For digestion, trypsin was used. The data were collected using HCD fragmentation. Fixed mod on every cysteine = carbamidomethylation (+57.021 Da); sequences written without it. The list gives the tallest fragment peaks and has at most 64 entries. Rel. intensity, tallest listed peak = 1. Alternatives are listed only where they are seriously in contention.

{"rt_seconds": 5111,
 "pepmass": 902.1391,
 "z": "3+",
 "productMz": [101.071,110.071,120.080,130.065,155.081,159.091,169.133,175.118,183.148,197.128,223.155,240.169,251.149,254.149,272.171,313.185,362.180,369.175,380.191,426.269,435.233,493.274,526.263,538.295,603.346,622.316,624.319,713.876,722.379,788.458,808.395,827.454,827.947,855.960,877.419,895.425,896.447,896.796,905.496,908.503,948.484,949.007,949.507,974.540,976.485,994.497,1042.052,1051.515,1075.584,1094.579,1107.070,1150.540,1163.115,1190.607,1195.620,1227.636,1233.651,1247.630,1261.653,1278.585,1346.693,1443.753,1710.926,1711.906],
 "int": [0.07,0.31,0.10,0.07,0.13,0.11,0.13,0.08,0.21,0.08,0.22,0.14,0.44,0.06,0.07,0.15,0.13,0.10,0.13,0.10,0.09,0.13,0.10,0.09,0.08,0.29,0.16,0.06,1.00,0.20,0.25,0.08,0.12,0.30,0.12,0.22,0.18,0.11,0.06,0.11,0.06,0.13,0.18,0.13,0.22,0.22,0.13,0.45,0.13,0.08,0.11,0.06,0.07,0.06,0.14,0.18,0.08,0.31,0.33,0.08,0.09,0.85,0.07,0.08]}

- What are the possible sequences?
  * HLELEWSVGPIPVGDTWGKEVISR - 0.99

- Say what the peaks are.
    175.118 y1
  603.346 y5
  788.458 y7
  974.540 y8
  1075.584 y9
  538.295 y9++
  1190.607 y10
  1247.630 y11
  624.319 y11++
  1346.693 y12
  1443.753 y13
  722.379 y13++
  827.454 y15++
  1710.926 y16
  855.960 y16++
  905.496 y17++
  949.007 y18++
  1042.052 y19++
  1163.115 y21++
  1227.636 y22++
  251.149 b2
  380.191 b3
  493.274 b4
  622.316 b5
  808.395 b6
  895.425 b7
  994.497 b8
  1051.515 b9
  526.263 b9++
  1261.653 b11
  362.180 b3-H2O
  877.419 b7-H2O
  976.485 b8-H2O
  223.155 a2
  1233.651 a11
  155.081 int(GP)
  169.133 int(PV-CO)
  197.128 int(PV)
  254.149 int(VGP)
  369.175 int(PVGD)
  110.071 imm(H)
  159.091 imm(W)
  949.507 y18++ isotope

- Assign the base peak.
  You are looking at y13++ at m/z 722.379, which corresponds to the last 13 residues (PVGDTWGKEVISR), charge 2+.